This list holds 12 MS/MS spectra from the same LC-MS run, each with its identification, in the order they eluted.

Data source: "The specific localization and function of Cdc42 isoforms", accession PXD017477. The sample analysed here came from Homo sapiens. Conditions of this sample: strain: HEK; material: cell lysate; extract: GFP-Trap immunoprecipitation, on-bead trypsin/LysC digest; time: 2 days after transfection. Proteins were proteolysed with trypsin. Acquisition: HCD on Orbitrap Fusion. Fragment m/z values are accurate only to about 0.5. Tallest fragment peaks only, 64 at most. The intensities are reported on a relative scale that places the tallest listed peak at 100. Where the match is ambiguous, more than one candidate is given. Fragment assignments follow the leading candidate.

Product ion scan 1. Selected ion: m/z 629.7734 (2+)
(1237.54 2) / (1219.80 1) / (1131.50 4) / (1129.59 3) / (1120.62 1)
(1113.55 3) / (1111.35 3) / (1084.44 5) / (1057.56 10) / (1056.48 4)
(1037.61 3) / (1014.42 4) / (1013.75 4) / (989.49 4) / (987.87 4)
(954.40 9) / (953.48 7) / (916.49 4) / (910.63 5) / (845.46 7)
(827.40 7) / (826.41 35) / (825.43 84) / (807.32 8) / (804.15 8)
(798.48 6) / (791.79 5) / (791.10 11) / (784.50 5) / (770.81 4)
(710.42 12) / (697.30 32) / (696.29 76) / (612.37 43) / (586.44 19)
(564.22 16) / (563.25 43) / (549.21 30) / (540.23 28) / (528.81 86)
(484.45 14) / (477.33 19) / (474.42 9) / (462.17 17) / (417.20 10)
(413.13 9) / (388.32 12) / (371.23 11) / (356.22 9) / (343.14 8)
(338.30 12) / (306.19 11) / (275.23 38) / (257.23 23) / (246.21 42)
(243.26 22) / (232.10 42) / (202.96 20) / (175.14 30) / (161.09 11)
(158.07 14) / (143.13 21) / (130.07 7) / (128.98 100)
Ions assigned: 175.14 y1, 246.21 y2, 462.17 y4, 549.21 y5, 275.23 y5²⁺, 696.29 y6, 825.43 y7, 413.13 y7²⁺, 953.48 y8, 477.33 y8²⁺, 1056.48 y9, 528.81 y9²⁺, 586.44 y10²⁺, 202.96 b2, 306.19 b3, 563.25 b5, 1084.44 b10, 158.07 y1-NH3, 807.32 y7-H2O, 417.20 b4-NH3, 564.22 b5 M+1, 697.30 y6 M+1, 826.41 y7 M+1
Peptide call: SDCKEFSSEAR (confidence 0.90)
Neutral mass: 1257.532 Da

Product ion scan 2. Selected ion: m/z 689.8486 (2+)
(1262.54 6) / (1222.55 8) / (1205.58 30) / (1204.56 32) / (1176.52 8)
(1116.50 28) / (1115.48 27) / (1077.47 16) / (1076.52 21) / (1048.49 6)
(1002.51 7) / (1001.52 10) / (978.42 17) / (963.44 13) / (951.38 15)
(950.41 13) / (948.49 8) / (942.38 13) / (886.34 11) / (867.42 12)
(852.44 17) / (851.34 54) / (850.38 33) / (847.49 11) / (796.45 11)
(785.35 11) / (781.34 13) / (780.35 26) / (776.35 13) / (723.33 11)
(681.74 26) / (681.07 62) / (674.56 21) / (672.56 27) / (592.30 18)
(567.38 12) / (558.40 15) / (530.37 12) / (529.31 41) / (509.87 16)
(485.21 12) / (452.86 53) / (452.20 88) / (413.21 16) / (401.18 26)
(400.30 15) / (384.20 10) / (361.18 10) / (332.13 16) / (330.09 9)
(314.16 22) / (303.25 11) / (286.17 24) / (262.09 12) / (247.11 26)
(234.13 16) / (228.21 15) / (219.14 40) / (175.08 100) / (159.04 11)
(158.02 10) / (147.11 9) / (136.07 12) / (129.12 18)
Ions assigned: 175.08 y1, 303.25 y2, 529.31 y4, 452.20 y7²⁺, 509.87 y8²⁺, 247.11 b2, 361.18 b3, 850.38 b7, 963.44 b8, 1076.52 b9, 1204.56 b10, 158.02 y1-NH3, 286.17 y2-NH3, 1115.48 y9-NH3, 1262.54 y10-NH3, 219.14 a2, 1048.49 a9, 1176.52 a10, 681.07 parent-H2O²⁺, 530.37 y4 M+1, 1077.47 b9 M+1, 1205.58 b10 M+1
Peptide call: VFNDCRDIIQR (confidence 0.90)
Neutral mass: 1377.683 Da

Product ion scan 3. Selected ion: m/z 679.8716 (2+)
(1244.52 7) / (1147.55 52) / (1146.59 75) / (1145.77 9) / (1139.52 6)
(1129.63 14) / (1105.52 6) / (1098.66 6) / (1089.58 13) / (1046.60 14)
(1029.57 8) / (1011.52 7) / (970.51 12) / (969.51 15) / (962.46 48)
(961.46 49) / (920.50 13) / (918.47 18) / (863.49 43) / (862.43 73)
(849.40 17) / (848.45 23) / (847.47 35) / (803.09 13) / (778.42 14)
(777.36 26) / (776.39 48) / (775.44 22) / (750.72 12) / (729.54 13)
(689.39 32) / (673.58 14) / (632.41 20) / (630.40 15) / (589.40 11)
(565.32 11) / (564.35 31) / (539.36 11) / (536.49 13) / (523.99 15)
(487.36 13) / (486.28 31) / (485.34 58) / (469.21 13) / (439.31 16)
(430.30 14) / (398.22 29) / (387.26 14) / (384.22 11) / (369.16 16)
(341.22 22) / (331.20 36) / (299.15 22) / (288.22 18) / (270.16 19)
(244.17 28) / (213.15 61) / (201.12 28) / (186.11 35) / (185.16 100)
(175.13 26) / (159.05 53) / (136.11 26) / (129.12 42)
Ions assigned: 244.17 y2, 331.20 y3, 430.30 y4, 775.44 y7, 862.43 y8, 961.46 y9, 1089.58 y10, 1146.59 y11, 630.40 y12²⁺, 213.15 b2, 270.16 b3, 398.22 b4, 129.12 y1-H2O, 1011.52 b10-NH3, 1098.66 b11-NH3, 185.16 a2, 469.21 a5, 863.49 y8 M+1, 1147.55 y11 M+1
Peptide call: VLGQVSCELVSPK (confidence 0.90)
Neutral mass: 1357.729 Da

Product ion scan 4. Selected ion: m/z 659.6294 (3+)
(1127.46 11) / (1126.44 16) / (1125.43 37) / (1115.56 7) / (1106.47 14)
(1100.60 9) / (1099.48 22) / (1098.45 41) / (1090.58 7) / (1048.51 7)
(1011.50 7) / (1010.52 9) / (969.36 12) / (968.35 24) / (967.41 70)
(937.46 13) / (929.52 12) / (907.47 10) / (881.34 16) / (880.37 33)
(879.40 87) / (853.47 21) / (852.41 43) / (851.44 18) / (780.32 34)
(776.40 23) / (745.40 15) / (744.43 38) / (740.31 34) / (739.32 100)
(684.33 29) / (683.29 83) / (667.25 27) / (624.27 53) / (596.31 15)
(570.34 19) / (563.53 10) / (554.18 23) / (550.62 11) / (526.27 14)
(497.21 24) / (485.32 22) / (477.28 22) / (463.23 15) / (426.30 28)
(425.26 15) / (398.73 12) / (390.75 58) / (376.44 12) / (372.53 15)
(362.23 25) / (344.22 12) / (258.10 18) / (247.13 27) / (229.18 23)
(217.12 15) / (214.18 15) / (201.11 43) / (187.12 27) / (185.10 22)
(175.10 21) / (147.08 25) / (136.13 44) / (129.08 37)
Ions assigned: 147.08 y1, 362.23 y3, 477.28 y4, 624.27 y5, 739.32 y6, 852.41 y7, 967.41 y8, 1098.45 y9, 185.10 b2, 425.26 b4, 554.18 b5, 683.29 b6, 780.32 b7, 390.75 b7²⁺, 879.40 b8, 1010.52 b9, 1125.43 b10, 563.53 b10²⁺, 129.08 y1-H2O, 258.10 y2-NH3, 344.22 y3-H2O, 526.27 a5, 684.33 b6 M+1, 740.31 y6 M+1, 853.47 y7 M+1, 880.37 b8 M+1, 968.35 y8 M+1, 1011.50 b9 M+1, 1099.48 y9 M+1, 1126.44 b10 M+1
Peptide call: IACHEEPVMDLDFDSQK (confidence 0.90)
Neutral mass: 1975.866 Da

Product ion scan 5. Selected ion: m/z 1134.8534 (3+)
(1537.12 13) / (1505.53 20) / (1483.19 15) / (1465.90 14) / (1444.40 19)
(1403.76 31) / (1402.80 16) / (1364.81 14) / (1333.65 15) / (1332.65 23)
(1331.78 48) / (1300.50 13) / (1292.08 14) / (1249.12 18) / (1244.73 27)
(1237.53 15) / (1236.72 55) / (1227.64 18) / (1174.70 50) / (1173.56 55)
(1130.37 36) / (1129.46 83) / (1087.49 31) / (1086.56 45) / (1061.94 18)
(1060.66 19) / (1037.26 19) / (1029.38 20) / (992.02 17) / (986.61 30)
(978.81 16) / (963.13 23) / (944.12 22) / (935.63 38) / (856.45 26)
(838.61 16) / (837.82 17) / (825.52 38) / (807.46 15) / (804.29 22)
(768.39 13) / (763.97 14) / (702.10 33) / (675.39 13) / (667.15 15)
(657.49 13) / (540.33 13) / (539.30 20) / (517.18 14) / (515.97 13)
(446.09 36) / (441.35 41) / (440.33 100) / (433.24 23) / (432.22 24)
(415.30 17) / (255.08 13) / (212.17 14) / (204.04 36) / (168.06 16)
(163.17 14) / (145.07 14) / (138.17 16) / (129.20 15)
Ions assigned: 440.33 y4, 539.30 y5, 768.39 y7, 825.52 y8, 1029.38 y10, 1086.56 y11, 1173.56 y12, 1244.73 y13, 1331.78 y14, 1402.80 y15, 702.10 y15²⁺, 837.82 y18²⁺, 1300.50 y26²⁺, 1364.81 y27²⁺, 963.13 y29³⁺, 986.61 y30³⁺, 1537.12 y31²⁺, 446.09 b4, 517.18 b5, 675.39 b7, 804.29 b8, 255.08 y2-NH3, 807.46 y8-H2O, 935.63 b18-H2O²⁺, 992.02 b19-H2O²⁺, 441.35 y4 M+1, 1087.49 y11 M+1, 1174.70 y12 M+1, 1332.65 y14 M+1
Peptide call: DSQDASAEQSDHDDEVASLASASGGFGTKVPAPR (confidence 0.99)
Mods: none; Neutral mass: 3401.538 Da

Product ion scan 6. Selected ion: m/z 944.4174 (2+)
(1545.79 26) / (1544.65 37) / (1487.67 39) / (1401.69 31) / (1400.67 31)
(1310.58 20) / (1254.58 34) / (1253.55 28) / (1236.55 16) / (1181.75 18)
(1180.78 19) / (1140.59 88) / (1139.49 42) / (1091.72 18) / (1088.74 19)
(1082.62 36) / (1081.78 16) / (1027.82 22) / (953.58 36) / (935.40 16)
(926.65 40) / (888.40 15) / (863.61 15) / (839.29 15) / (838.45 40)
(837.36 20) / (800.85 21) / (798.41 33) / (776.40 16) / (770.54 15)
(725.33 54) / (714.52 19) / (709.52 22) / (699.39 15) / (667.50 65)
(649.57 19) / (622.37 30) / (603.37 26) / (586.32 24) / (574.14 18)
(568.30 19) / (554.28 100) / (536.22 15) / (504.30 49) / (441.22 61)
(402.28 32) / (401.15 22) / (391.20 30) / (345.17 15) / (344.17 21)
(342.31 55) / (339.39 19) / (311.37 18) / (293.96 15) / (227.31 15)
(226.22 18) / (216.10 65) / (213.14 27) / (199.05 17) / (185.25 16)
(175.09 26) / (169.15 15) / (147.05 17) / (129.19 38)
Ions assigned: 175.09 y1, 402.28 y3, 622.37 y5, 725.33 y6, 838.45 y7, 953.58 y8, 1082.62 y9, 1139.49 y10, 1253.55 y11, 1400.67 y12, 1487.67 y13, 1544.65 y14, 837.36 y15²⁺, 216.10 b2, 344.17 b3, 401.15 b4, 1236.55 y11-NH3, 199.05 b2-NH3, 839.29 y7 M+1, 1401.69 y12 M+1, 1545.79 y14 M+1
Peptide call: SQQGSFNGEDICGYINR (confidence 0.90)
Neutral mass: 1886.820 Da

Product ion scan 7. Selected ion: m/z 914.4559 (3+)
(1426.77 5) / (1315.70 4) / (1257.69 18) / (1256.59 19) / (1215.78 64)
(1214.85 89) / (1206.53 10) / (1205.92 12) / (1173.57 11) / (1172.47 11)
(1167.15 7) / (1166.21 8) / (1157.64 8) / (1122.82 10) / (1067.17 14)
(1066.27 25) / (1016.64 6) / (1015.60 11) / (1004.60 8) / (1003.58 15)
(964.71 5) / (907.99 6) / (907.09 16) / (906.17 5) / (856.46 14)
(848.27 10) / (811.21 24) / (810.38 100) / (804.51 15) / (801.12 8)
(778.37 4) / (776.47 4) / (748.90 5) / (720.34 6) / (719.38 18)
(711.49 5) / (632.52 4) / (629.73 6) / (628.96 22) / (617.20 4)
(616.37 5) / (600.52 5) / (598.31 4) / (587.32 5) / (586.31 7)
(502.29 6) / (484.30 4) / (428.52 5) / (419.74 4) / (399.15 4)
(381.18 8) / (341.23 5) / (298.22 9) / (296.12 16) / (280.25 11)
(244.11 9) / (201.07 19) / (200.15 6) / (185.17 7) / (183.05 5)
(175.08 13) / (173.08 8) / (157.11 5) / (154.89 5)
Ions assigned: 175.08 y1, 719.38 y6, 856.46 y7, 1003.58 y8, 502.29 y8²⁺, 600.52 y10²⁺, 1256.59 y11, 628.96 y11²⁺, 801.12 y14²⁺, 907.09 y16²⁺, 1015.60 y18²⁺, 1066.27 y19²⁺, 1122.82 y20²⁺, 1166.21 y21²⁺, 1214.85 y22²⁺, 810.38 y22³⁺, 201.07 b2, 157.11 y1-H2O, 399.15 y3-H2O, 183.05 b2-H2O, 296.12 b3-H2O, 173.08 a2, 720.34 y6 M+1, 1004.60 y8 M+1, 1257.69 y11 M+1
Peptide call: LSIPSLTCNPDKTDGPVFHSNTLER (confidence 0.90)
Neutral mass: 2740.346 Da

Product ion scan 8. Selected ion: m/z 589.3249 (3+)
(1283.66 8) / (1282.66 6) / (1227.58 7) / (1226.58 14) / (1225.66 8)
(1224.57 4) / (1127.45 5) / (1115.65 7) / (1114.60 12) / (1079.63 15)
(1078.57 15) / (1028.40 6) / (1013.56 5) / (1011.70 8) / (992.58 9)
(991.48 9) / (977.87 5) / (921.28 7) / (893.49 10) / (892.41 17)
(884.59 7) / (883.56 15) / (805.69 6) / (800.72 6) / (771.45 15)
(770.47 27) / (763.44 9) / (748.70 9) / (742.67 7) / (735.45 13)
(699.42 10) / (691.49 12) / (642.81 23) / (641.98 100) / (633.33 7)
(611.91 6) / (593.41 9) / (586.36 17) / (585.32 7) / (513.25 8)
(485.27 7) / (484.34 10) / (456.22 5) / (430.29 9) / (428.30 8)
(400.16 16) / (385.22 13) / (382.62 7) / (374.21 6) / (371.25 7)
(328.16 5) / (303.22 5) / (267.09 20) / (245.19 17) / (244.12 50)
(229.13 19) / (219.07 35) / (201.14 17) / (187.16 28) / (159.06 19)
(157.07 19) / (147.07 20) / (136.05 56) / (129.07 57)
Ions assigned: 147.07 y1, 430.29 y4, 586.36 y5, 699.42 y6, 770.47 y7, 883.56 y8, 1011.70 y9, 1114.60 y10, 593.41 y11²⁺, 1282.66 y12, 641.98 y12²⁺, 428.30 y12³⁺, 691.49 y13²⁺, 805.69 y15²⁺, 157.07 b2, 385.22 b4, 484.34 b5, 187.16 y2-NH3, 129.07 a2 or y1-H2O, 771.45 y7 M+1, 884.59 y8 M+1, 1115.65 y10 M+1
Peptide call: GVLDVPACQIAIRPEGK (confidence 0.90)
Neutral mass: 1764.953 Da

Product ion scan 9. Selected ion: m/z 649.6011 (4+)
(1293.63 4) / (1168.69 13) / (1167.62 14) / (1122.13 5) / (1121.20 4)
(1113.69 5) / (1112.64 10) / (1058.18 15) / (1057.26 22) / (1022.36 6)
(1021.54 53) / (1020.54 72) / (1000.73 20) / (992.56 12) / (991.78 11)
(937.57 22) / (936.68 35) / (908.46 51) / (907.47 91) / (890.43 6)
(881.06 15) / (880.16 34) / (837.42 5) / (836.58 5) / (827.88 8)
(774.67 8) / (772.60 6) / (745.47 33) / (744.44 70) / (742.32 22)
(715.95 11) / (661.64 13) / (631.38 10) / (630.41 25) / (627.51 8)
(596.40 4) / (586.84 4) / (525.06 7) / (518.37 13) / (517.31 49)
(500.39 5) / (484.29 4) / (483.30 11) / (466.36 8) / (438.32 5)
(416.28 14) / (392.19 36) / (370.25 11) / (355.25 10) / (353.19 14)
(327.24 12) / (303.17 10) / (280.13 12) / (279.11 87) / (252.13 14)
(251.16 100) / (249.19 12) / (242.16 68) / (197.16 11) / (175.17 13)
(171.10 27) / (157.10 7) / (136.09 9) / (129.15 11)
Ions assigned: 517.31 y4, 1293.63 y11, 715.95 y12²⁺, 772.60 y13²⁺, 836.58 y14²⁺, 880.16 y15²⁺, 936.68 y16²⁺, 1000.73 y17²⁺, 1057.26 y18²⁺, 1121.20 y19²⁺, 171.10 b2, 242.16 b3, 355.25 b4, 483.30 b5, 596.40 b6, 129.15 y1-H2O, 500.39 y4-NH3, 466.36 b5-NH3, 907.47 b9-NH3, 327.24 a4, 484.29 b5 M+1, 518.37 y4 M+1, 908.46 b9-NH3 M+1
Peptide call: IGALQLQLSQLHEQCSSLEKELK (confidence 0.90)
Neutral mass: 2594.375 Da

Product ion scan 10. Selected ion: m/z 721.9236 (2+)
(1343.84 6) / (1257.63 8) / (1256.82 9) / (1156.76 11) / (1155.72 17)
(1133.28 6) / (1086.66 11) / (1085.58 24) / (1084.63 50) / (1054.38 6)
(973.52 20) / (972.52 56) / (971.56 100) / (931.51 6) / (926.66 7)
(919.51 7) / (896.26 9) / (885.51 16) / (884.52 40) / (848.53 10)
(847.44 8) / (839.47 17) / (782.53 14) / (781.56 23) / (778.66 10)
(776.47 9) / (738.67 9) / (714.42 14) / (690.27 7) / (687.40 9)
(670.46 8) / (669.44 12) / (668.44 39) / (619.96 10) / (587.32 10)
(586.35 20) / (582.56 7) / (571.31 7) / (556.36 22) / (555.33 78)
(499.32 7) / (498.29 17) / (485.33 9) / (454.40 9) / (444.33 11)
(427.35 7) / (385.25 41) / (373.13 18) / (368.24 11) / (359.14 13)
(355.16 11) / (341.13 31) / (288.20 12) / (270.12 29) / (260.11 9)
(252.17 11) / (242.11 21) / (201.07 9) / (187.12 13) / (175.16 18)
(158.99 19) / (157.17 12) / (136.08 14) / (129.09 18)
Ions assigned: 175.16 y1, 385.25 y3, 498.29 y4, 555.33 y5, 668.44 y6, 781.56 y7, 884.52 y8, 971.56 y9, 1084.63 y10, 1155.72 y11, 1256.82 y12, 1343.84 y13, 187.12 b2, 359.14 b4, 157.17 y1-H2O, 368.24 y3-NH3, 619.96 y12-H2O²⁺, 270.12 b3-H2O, 341.13 b4-H2O, 454.40 b5-H2O, 158.99 a2, 260.11 a3, 444.33 a5, 288.20 y2 or b3, 499.32 y4 M+1, 556.36 y5 M+1, 669.44 y6 M+1, 782.53 y7 M+1, 885.51 y8 M+1, 972.52 y9 M+1, 1085.58 y10 M+1, 1156.76 y11 M+1, 1257.63 y12 M+1
Peptide call: VSTALSCLLGLPLR (confidence 0.90)
Neutral mass: 1441.833 Da

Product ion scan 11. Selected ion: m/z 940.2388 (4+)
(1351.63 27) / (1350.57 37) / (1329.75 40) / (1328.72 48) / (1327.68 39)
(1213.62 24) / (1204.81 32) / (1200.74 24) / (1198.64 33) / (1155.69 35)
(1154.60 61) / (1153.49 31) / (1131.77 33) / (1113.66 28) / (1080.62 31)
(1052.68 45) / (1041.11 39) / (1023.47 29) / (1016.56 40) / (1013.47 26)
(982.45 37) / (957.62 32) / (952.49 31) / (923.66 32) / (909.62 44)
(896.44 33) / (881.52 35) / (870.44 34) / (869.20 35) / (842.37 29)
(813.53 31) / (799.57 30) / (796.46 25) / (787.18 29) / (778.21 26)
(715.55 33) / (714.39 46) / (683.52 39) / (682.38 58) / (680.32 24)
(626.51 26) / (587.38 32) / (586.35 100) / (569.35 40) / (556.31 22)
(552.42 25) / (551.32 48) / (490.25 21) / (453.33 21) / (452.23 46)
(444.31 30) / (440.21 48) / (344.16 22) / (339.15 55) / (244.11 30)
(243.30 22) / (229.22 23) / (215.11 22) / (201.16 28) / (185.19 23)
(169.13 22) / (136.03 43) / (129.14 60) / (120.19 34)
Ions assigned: 490.25 y4, 799.57 y7, 870.44 y8, 957.62 y9, 1328.72 y12, 714.39 y13²⁺, 909.62 y17²⁺, 1016.56 y19²⁺, 1080.62 y20²⁺, 1204.81 y22²⁺, 569.35 b5, 682.38 b6, 796.46 b7, 1154.60 b10, 626.51 b11²⁺, 1350.57 b12, 129.14 y1-H2O, 551.32 b5-H2O, 1113.66 b20-H2O²⁺, 120.19 imm F, 1155.69 b10 M+1, 1329.75 y12 M+1, 1351.63 b12 M+1
Peptide call: IKVLDINDNEPVFTQDVFVGSVEELSAAHTLVMK (confidence 0.90)
Mods: none; Neutral mass: 3756.926 Da

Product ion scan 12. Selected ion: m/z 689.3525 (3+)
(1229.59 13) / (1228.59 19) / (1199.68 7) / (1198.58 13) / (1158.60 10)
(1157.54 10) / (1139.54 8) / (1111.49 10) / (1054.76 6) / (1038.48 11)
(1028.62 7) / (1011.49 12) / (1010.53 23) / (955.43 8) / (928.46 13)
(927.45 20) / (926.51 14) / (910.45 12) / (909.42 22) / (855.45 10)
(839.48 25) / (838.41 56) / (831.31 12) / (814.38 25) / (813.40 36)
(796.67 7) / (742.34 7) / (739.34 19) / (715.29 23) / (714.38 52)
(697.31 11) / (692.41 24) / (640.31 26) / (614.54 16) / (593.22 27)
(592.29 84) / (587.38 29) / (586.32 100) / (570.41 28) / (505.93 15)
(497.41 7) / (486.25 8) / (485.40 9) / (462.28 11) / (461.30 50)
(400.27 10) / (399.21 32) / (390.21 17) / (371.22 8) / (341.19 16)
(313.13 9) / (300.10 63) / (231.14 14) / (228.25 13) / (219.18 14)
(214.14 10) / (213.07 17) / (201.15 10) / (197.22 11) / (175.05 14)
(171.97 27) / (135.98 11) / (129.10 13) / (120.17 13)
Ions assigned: 175.05 y1, 390.21 y3, 461.30 y4, 231.14 y4²⁺, 592.29 y5, 838.41 y7, 909.42 y8, 1038.48 y9, 1139.54 y10, 313.13 b4, 927.45 b10, 1028.62 b11, 1157.54 b12, 1228.59 b13, 739.34 b8-H2O, 1010.53 b11-H2O, 505.93 b11-H2O²⁺, 570.41 y10²⁺ or b12-H2O²⁺, 120.17 imm F, 462.28 y4 M+1, 593.22 y5 M+1, 839.48 y7 M+1, 910.45 y8 M+1, 928.46 b10 M+1, 1011.49 b11-H2O M+1, 1229.59 b13 M+1
Peptide call: APGSLMISGLTEAFVMAQSR (confidence 0.99)
Mods: none; Neutral mass: 2065.036 Da